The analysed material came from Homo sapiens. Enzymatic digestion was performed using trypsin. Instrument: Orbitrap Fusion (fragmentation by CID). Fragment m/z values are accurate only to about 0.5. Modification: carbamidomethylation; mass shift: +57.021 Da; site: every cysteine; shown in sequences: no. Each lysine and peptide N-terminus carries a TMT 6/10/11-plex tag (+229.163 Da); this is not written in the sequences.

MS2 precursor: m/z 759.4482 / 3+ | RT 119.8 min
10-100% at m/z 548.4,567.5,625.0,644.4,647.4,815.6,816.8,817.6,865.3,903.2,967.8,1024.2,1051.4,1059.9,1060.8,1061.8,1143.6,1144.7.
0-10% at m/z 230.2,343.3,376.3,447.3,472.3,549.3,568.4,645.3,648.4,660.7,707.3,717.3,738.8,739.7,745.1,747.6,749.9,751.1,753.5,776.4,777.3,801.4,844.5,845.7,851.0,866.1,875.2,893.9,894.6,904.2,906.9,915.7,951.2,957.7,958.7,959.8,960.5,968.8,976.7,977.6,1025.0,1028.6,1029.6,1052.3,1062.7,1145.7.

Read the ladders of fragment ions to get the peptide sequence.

The precursor at m/z 759.4482, charge 3+, has a neutral mass of 2275.323 Da.

The y ions, taken from the C-terminus, build up from water plus a proton (19.018):
y1 376.3: +357.3 = K(+229.16)
y2 447.3: +71.0 = A
y3 548.4: +101.1 = T
y4 647.4: +99.0 = V
y5 776.4: +129.0 = E
Intact peptide (MH+) less the final y ion: 1499.9 = a gap that this step does not resolve

Series: b; read from: N-terminus; start: a proton (1.007):
b1 343.3: +342.3 = L/I with the terminal +229.16
b2 472.3: +129.0 = E
b4 644.4: +172.1 = a gap, perhaps A + T, or D + G
b6 844.5: +200.1 = a gap, perhaps A + E, or L/I + S, or T + V
b7 957.7: +113.2 = L/I
b8 1028.6: +70.9 = A
b9 1143.6: +115.0 = D

From b 1143.6, y 776.4 and the neutral mass: 357.3 = K(+229.16)

Reading, N- to C-terminus: LE{172.1}{200.1}LADKEVTAK (unresolved stretches are given as masses). Mass does not tell L from I, so L stands for either.

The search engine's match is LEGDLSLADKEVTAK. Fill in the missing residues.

172.1 Da is GD, whose residues add up to 172.048.
200.1 Da is LS, whose residues add up to 200.116.
The whole peptide comes to 2275.324 Da, against 2275.323 measured.

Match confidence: confident
What each peak is: 376.3 -> y1+, 447.3 -> y2+, 548.4 -> y3+, 647.4 -> y4+, 776.4 -> y5+, 567.5 -> y6++, 625.0 -> y7++, 660.7 -> y8++, 816.8 -> y11++, 903.2 -> y13++, 967.8 -> y14++, 343.3 -> b1+, 472.3 -> b2+, 644.4 -> b4+, 844.5 -> b6+, 957.7 -> b7+, 1028.6 -> b8+, 1143.6 -> b9+, 751.1 -> b10++, 815.6 -> b11++, 865.3 -> b12++, 915.7 -> b13++, 951.2 -> b14++, 753.5 -> parent-H2O+++, 549.3 -> y3+ isotope, 645.3 -> b4+ isotope, 648.4 -> y4+ isotope, 1029.6 -> b8+ isotope, 1144.7 -> b9+ isotope